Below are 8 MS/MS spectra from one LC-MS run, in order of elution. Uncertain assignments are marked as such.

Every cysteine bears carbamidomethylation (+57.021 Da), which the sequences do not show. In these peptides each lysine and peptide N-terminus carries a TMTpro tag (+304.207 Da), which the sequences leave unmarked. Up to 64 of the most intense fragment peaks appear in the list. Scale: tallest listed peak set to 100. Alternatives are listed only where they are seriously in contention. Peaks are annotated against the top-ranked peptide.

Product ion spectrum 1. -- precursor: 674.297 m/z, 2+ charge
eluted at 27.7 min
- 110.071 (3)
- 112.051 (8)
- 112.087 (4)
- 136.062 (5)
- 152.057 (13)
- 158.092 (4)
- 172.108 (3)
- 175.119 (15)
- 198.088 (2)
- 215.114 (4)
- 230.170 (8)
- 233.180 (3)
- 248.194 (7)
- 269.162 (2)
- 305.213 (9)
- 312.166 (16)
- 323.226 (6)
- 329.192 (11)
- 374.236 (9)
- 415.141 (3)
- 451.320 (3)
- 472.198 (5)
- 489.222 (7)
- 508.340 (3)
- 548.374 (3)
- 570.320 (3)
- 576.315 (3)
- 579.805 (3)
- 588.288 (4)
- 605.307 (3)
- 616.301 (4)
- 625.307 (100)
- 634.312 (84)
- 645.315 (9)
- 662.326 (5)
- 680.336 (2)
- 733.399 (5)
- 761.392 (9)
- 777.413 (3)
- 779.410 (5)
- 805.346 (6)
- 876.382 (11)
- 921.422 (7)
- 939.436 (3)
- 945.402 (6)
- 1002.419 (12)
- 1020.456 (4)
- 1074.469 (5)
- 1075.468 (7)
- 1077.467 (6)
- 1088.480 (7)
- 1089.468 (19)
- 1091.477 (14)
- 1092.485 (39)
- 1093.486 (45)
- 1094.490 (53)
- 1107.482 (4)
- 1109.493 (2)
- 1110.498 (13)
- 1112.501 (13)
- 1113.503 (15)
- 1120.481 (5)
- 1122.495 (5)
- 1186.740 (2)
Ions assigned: 175.119 y1; 329.192 y3; 489.222 y4; 588.288 y5; 645.315 y6; 805.346 y7; 876.382 y8; 158.092 y1-NH3; 215.114 y2-NH3; 312.166 y3-NH3; 472.198 y4-NH3; 605.307 b3-H3PO4; 662.326 b4-H3PO4; 761.392 b5-H3PO4; 921.422 b6-H3PO4; 625.307 prec-H3PO4 2+; 112.087 R-NH3 immonium; 305.213 tag ion
Call: S(ph)ACGVCPGR (secure)
Backbone bonds with an ion: 7 of 8; Order taken from the database: P7-G8

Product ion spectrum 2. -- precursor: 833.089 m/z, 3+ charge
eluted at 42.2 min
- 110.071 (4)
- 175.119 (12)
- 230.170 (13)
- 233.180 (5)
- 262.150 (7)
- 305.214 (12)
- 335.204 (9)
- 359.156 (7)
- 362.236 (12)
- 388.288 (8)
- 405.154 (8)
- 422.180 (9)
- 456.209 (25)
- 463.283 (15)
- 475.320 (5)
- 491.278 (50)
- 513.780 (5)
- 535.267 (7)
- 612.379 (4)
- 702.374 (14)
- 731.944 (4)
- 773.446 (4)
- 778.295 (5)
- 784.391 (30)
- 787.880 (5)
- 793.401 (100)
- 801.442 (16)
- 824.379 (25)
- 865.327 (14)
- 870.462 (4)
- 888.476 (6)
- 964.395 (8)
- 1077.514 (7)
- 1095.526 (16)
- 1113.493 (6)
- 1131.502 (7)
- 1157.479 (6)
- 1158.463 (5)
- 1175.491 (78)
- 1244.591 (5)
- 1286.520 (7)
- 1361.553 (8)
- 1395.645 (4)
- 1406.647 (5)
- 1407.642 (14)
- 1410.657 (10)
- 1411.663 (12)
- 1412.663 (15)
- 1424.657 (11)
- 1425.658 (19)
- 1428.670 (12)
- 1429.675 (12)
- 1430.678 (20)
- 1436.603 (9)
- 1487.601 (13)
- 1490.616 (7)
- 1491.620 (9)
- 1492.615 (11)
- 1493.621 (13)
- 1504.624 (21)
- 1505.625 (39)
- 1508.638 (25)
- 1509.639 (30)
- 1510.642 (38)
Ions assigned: 359.156 y3; 456.209 y4; 475.320 b2; 612.379 b3; 335.204 b4 2+; 513.780 b7 2+; 110.071 H immonium; 305.214 tag ion
Call: AVHGVEETSS(ph)EVKPPNE (outside chance) or AVHGVEETS(ph)SEVKPPNE (outside chance) or AVHGVEET(ph)SSEVKPPNE (outside chance)
The site of the modification is ambiguous.

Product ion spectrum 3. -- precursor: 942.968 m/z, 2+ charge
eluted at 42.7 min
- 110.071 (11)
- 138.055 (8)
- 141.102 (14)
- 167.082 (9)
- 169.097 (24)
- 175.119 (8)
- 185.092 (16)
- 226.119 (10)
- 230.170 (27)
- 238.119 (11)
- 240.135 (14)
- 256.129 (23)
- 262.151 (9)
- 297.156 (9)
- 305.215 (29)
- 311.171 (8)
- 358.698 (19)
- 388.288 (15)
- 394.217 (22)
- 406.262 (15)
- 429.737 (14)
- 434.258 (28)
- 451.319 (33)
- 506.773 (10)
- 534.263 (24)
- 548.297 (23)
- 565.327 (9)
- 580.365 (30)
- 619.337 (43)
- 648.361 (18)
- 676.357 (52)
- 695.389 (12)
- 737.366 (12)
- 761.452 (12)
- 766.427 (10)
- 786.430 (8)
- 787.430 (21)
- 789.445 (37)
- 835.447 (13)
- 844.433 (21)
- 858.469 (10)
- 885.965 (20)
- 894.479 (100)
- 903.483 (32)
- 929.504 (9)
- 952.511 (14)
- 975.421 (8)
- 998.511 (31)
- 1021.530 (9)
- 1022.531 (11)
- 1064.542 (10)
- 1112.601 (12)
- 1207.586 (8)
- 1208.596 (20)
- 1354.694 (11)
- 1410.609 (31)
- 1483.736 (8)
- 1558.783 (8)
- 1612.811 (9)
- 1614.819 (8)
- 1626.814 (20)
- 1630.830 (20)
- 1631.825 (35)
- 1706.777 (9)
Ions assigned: 451.319 y1; 580.365 y2; 695.389 y3; 766.427 y4; 434.258 b1; 548.297 b2; 676.357 b3; 789.445 b4; 952.511 b5; 835.447 y5-H3PO4; 998.511 y6-H3PO4; 1021.530 b6-H3PO4; 1207.586 b8-H3PO4; 406.262 a1; 648.361 a3; 761.452 a4; 305.215 tag ion; 1022.531 b6-H3PO4 iso1
Call: ENQIYS(ph)ADEK (secure)
Backbone bonds with an ion: 9 of 9; Order taken from the database: none

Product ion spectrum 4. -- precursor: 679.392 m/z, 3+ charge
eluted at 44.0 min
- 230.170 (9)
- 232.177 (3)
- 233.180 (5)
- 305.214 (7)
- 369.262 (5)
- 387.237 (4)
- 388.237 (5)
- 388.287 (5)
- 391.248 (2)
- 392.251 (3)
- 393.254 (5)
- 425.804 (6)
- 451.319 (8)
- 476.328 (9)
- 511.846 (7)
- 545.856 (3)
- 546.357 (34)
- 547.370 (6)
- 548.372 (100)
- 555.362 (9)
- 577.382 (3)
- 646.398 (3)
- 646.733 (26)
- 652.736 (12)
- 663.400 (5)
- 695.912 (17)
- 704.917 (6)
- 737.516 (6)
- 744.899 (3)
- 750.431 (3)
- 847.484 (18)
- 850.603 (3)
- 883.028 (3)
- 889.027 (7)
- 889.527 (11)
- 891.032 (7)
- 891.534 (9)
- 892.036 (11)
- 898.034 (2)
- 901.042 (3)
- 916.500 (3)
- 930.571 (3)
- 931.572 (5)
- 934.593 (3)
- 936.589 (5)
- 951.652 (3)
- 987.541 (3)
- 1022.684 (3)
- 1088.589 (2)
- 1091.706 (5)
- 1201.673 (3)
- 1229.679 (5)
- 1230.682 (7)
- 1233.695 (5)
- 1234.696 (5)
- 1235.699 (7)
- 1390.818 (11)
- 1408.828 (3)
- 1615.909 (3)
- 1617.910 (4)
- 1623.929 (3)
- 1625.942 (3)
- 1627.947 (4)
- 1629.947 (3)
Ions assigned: 451.319 y1; 548.372 y2; 663.400 y3; 750.431 y4; 847.484 y5; 737.516 b1; 369.262 b1 2+; 850.603 b2; 425.804 b2 2+; 951.652 b3; 476.328 b3 2+; 1022.684 b4; 511.846 b4 2+; 744.899 b8 2+; 916.500 y6-H3PO4; 987.541 y7-H3PO4; 1088.589 y8-H3PO4; 1201.673 y9-H3PO4; 1091.706 b5-H3PO4; 546.357 b5-H3PO4 2+; 1390.818 b8-H3PO4; 695.912 b8-H3PO4 2+; 646.733 prec-H3PO4 3+; 305.214 tag ion
Call: KLTAS(ph)PSDPK (secure)
Backbone bonds with an ion: 9 of 9; Order taken from the database: none

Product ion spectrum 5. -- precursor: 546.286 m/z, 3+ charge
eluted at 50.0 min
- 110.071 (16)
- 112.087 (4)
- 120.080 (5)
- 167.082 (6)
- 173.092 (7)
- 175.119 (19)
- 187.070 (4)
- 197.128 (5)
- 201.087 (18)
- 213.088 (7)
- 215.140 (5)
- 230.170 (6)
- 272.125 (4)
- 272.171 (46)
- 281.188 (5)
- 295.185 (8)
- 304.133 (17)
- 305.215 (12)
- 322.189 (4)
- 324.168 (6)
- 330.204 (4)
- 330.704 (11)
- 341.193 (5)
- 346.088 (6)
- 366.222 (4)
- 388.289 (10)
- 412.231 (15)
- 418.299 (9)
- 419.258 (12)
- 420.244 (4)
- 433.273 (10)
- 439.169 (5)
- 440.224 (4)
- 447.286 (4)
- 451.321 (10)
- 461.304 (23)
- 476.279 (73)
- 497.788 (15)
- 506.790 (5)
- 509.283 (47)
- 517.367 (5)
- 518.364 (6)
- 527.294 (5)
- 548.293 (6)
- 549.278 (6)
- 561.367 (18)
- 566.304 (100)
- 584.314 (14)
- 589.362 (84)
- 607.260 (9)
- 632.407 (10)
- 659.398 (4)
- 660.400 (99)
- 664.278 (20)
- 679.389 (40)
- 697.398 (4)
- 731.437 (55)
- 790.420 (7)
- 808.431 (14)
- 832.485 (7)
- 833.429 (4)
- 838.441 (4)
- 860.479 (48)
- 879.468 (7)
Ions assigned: 175.119 y1; 272.171 y2; 439.169 y3; 607.260 y5; 304.133 y5 2+; 664.278 y6; 419.258 b1; 476.279 b2; 589.362 b3; 660.400 b4; 731.437 b5; 860.479 b6; 341.193 y3-H3PO4; 412.231 y4-H3PO4; 509.283 y5-H3PO4; 566.304 y6-H3PO4; 679.389 y7-H3PO4; 808.431 y8-H3PO4; 879.468 y9-H3PO4; 561.367 a3; 632.407 a4; 832.485 a6; 173.092 int. AE-CO; 201.087 int. AE; 272.125 int. AAE; 112.087 R-NH3 immonium; 305.215 tag ion
Call: NGLAAELGPAS(ph)PR (secure)
Backbone bonds with an ion: 11 of 12; Order taken from the database: P9-A10

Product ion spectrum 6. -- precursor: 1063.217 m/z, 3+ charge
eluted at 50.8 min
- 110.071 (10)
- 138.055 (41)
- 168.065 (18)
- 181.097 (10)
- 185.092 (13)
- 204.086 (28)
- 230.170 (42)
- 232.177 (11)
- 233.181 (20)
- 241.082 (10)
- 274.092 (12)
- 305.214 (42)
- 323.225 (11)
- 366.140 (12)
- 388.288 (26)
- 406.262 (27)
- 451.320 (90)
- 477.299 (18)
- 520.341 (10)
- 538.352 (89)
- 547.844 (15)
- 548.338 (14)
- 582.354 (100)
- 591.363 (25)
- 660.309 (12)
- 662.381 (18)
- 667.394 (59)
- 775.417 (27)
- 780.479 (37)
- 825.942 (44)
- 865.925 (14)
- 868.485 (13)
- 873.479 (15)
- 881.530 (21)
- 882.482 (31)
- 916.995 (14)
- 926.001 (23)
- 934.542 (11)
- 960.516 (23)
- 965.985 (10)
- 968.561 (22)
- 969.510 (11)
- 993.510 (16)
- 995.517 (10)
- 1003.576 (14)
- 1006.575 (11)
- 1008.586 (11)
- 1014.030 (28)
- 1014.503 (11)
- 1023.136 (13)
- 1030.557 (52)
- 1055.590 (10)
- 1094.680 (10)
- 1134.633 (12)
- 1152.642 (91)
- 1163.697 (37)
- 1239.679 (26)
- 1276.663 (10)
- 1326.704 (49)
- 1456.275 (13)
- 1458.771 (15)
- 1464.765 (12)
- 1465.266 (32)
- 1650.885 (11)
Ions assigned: 451.320 y1; 538.352 y2; 667.394 y3; 780.479 y4; 881.530 y5; 968.561 y6; 1055.590 y7; 1152.642 y8; 1239.679 y9; 1326.704 y10; 406.262 b1; 477.299 b2; 548.338 b3; 662.381 b4; 1094.680 b5; 547.844 b5 2+; 1134.633 y8-H2O; 1163.697 b6-H3PO4; 582.354 b6-H3PO4 2+; 775.417 b9-H3PO4 2+; 1650.885 b10-H3PO4; 825.942 b10-H3PO4 2+; 865.925 b10-H2O 2+; 882.482 b11-H3PO4 2+; 926.001 b12-H3PO4 2+; 965.985 b12-H2O 2+; 969.510 b13-H3PO4 2+; 1276.663 b19-H3PO4 2+; 520.341 a3; 1030.557 prec-H3PO4 3+; 185.092 int. SP; 305.214 tag ion
Call: TAANKS(ph)PCETISSPSSTLESK (secure)
Backbone bonds with an ion: 15 of 20; Order taken from the database: S6-I11

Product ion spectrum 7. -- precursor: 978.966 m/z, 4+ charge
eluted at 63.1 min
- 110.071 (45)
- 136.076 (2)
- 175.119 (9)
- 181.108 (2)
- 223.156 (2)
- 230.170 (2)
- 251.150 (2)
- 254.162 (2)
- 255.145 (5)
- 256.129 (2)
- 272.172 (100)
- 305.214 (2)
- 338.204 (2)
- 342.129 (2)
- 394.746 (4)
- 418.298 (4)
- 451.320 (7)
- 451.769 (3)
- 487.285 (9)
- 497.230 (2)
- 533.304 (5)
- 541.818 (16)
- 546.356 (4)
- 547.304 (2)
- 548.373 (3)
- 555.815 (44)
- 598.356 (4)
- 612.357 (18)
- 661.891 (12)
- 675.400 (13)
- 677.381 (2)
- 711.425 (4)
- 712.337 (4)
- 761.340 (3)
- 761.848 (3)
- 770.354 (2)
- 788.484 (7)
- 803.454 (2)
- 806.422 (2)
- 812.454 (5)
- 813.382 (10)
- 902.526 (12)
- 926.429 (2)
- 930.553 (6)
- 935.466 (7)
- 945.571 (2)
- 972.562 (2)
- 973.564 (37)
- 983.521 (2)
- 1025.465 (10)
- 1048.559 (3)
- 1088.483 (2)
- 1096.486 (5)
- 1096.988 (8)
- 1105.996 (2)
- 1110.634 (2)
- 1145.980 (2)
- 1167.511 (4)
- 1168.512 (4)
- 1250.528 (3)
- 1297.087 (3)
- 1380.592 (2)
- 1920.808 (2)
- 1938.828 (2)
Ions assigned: 175.119 y1; 272.172 y2; 712.337 y6; 813.382 y7; 1025.465 y9; 418.298 b1; 546.356 b2; 675.400 b3; 788.484 b4; 902.526 b5; 973.564 b6; 555.815 b7 2+; 612.357 b8 2+; 661.891 b9 2+; 711.425 b10 2+; 812.454 b12 2+; 254.162 y2-H2O; 255.145 y2-NH3; 761.340 y13-H3PO4 2+; 1096.486 y19-H3PO4 2+; 547.304 b7-NH3 2+; 803.454 b12-H2O 2+; 945.571 a6; 223.156 int. HI-CO; 251.150 int. HI; 342.129 int. DPE; 110.071 H immonium; 305.214 tag ion; 761.848 y13-H3PO4 2+ iso1; 1096.988 y19-H3PO4 2+ iso1
Call: LQELNAHIVVSDPEDITDCPRT(ph)PDTPNNDPR (uncertain) or LQELNAHIVVSDPEDIT(ph)DCPRTPDTPNNDPR (outside chance)
The site of the modification is ambiguous.

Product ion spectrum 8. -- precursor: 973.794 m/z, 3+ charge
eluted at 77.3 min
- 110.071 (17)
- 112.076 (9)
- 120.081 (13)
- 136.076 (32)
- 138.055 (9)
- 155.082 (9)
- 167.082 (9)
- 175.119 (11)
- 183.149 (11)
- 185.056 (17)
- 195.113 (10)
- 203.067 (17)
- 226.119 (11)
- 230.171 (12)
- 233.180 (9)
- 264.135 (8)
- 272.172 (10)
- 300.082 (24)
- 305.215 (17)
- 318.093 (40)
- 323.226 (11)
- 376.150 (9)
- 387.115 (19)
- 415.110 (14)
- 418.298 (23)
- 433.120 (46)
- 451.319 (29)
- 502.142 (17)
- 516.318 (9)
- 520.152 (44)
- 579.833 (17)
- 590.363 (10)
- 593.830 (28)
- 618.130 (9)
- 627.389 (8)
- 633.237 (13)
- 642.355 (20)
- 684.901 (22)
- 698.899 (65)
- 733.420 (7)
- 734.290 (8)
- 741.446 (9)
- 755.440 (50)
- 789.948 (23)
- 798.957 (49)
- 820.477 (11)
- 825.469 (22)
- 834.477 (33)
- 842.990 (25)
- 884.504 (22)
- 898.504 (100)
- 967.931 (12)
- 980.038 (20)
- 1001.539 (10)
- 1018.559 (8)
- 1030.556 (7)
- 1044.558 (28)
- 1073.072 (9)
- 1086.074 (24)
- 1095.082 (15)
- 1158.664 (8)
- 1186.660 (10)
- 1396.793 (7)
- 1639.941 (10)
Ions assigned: 618.130 y5; 418.298 b1; 733.420 b3; 1018.559 b5; 1186.660 b7; 593.830 b7 2+; 642.355 b8 2+; 1396.793 b9; 698.899 b9 2+; 755.440 b10 2+; 798.957 b11 2+; 834.477 b12 2+; 898.504 b13 2+; 980.038 b14 2+; 1044.558 b15 2+; 1095.082 b16 2+; 318.093 y3-H3PO4; 433.120 y4-H3PO4; 520.152 y5-H3PO4; 633.237 y6-H3PO4; 734.290 y7-H3PO4; 1001.539 b5-NH3; 789.948 b11-H2O 2+; 825.469 b12-H2O 2+; 1086.074 b16-H2O 2+; 1158.664 a7; 185.056 int. SD-H2O; 203.067 int. SD; 136.076 Y immonium; 305.215 tag ion
Call: IWEREPAPLLSAQYETLSDS(ph)DD (probable)
Backbone bonds with an ion: 14 of 21; Order taken from the database: W2-E3, R4-E5, P6-A7, S18-D22

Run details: The analysed material came from Homo sapiens. Conditions of this sample: strain: HEC-50B; material: cells; time: 12 days culture; extract: phosphopeptides (Fe-NTA enrichment); mixed conditions: wild type and MAPK14 knockout, 2D monolayer and 3D spheroid; fraction: 1. The digesting enzyme was trypsin. For these measurements the instrument was Orbitrap Exploris 480 and fragmentation was done by HCD.